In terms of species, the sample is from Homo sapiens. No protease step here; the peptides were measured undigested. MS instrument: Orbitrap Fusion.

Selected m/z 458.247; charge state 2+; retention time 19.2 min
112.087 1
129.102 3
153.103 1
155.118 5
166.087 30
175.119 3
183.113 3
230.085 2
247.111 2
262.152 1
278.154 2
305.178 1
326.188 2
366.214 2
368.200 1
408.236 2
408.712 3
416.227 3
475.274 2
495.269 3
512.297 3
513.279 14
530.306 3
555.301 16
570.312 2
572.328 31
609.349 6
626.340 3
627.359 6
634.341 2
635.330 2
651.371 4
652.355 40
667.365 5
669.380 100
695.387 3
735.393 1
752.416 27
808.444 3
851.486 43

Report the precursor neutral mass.
914.479 Da. Working: subtract the proton mass 1.00728 from the m/z, then multiply by 2.

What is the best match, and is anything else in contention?
1. VM[Oxidation]PPGRSR: firm

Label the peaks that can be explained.
y6	669.380
y6-NH3	652.355
y5	572.328
y7-CH4SO	752.416
y5-NH3	555.301
y6-H2O	651.371
y7 2+	408.712
PPGRS internal	495.269
b2-CH4SO	183.113
y1	175.119
b2	247.111
y6-H2O 2+	326.188
PPGR internal	408.236
y5-NH3 2+	278.154
y4	475.274
imm. R-NH3	112.087
y2	262.152

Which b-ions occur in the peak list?
b2.

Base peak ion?
It is y6 at m/z 669.380: the last 6 residues (PPGRSR), charge 1+.

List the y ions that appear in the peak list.
y1, y2, y4, y5, y6 and y7.